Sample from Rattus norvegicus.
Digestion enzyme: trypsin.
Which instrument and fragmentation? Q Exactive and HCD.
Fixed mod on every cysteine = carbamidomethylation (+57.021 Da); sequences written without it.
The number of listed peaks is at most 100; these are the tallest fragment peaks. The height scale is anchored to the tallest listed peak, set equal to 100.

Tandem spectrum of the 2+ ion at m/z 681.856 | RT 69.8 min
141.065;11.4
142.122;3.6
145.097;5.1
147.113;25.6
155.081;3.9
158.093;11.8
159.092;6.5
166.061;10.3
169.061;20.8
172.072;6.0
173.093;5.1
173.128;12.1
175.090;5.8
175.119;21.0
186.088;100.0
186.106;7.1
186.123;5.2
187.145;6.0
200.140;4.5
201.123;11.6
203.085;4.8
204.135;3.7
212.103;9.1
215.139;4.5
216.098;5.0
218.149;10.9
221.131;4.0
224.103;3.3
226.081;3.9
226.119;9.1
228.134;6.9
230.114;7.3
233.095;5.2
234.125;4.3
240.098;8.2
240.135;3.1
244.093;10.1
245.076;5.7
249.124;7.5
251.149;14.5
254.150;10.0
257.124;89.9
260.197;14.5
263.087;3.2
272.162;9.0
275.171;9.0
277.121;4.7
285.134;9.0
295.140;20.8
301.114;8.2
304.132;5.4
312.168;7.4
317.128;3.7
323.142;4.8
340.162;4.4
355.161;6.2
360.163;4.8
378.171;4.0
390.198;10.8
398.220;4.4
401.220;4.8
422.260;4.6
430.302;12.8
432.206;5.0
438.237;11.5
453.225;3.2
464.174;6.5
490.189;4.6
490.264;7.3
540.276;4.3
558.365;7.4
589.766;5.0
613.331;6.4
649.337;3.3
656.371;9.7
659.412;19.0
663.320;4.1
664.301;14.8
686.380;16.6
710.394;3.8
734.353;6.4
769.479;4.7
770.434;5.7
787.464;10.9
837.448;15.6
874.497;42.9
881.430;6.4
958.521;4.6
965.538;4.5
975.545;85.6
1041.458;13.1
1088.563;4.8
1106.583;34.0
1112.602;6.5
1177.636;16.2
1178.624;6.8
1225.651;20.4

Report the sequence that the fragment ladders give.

The precursor has m/z 681.856 and charge 2+, which gives a neutral mass of 1361.697 Da.

We read the y series from the C-terminus, starting from water plus a proton (19.018):
y1 147.113: +128.095 = K
y2 260.197: +113.084 = L/I
y4 430.302: +170.105 = a gap that could be A + V, or G + L/I
y5 558.365: +128.063 = Q
y6 659.412: +101.047 = T
y7 787.464: +128.052 = Q
y8 874.497: +87.033 = S
y9 975.545: +101.048 = T
y10 1106.583: +131.038 = M
y11 1177.636: +71.053 = A
The last y ion falls 185.07 short of MH+, which corresponds to a gap that could be A + N, or G + Q

The b series is read from the N-terminus and starts from a proton (1.007):
b2 186.088: +185.081 = a gap that could be A + N, or G + Q
b3 257.124: +71.036 = A

These singly charged ions give only part of the sequence: [185.081]AMTSQTQ[170.105]LK. Leu and Ile weigh the same, so both are written L.

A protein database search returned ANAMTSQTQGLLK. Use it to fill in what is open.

185.081 Da is AN, whose residues add up to 185.080.
170.105 Da is GL, whose residues add up to 170.106.
Whole peptide: calculated 1361.697 Da, measured 1361.697.

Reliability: confident
Labelled peaks: 147.113 (y1), 158.093 (a2), 169.061 (b2-NH3), 175.090 (int AM-CO), 186.088 (b2), 203.085 (int AM), 212.103 (int QT-H2O), 216.098 (int SQ), 230.114 (int QT), 233.095 (int MT), 240.098 (b3-NH3), 257.124 (b3), 260.197 (y2), 304.132 (int AMT), 317.128 (int NAM), 430.302 (y4), 558.365 (y5), 659.412 (y6), 770.434 (y7-NH3), 787.464 (y7), 874.497 (y8), 958.521 (y9-NH3), 975.545 (y9), 1088.563 (y10-H2O), 1106.583 (y10), 1177.636 (y11)